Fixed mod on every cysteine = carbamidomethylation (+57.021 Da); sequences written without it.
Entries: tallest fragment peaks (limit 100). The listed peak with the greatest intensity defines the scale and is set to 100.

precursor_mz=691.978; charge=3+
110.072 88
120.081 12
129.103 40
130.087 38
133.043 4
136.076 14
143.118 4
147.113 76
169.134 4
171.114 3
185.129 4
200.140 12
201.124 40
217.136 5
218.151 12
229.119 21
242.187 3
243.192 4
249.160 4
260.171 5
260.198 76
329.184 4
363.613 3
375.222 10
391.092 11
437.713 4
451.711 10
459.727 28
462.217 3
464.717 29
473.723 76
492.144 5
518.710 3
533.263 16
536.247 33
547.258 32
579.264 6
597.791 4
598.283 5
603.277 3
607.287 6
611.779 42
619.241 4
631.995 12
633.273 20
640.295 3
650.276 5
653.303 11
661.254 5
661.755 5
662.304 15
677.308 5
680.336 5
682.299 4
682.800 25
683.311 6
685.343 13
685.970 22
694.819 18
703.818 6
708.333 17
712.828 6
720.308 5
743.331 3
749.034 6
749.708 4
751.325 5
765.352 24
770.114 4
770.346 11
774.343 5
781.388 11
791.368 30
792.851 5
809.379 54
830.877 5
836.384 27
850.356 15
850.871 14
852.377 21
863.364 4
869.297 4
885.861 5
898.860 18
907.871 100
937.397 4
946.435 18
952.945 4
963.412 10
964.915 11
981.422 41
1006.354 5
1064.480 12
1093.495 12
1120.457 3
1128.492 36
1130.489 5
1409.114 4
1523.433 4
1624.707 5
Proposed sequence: RTYDATTHFETTCDDIK, 0.99
Modified residues: only the fixed ones
Theoretical neutral mass: 2072.9109 Da
Explained intensity: 73%
Cleavages seen: 13 of 16
Taxon: Homo sapiens
Peaks accounted for:
mz,ion
110.07,immonium H
120.08,immonium F
129.10,y1-H2O
130.09,y1-NH3
133.04,immonium C(cam)
136.08,immonium Y
147.11,y1
201.12,internal DI-CO
229.12,internal DI
242.19,y2-H2O
260.20,y2
375.22,y3
391.09,internal CDD
464.72,b8-H2O(2+)
473.72,b8(2+)
492.14,internal TCDD
536.25,b4
547.26,b9(2+)
607.29,b5
611.78,b10(2+)
633.27,y10(2+)
650.28,y5
653.30,b11-H2O(2+)
662.30,b11(2+)
680.34,a6
685.97,p-H2O(3+)
703.82,b12-H2O(2+)
708.33,b6
712.83,b12(2+)
751.33,y6
781.39,a7
791.37,b7-H2O
792.85,b13(2+)
809.38,b7
850.36,b14(2+)
852.38,y7
898.86,b15-H2O(2+)
907.87,b15(2+)
946.44,b8
963.41,y8-H2O
981.42,y8
1093.50,b9
1128.49,y9

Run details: The sample is from Homo sapiens. Experimental condition: material: colorectal tissue, microdissected cells (FFPE); clinical group: adenoma. Frag. method: HCD.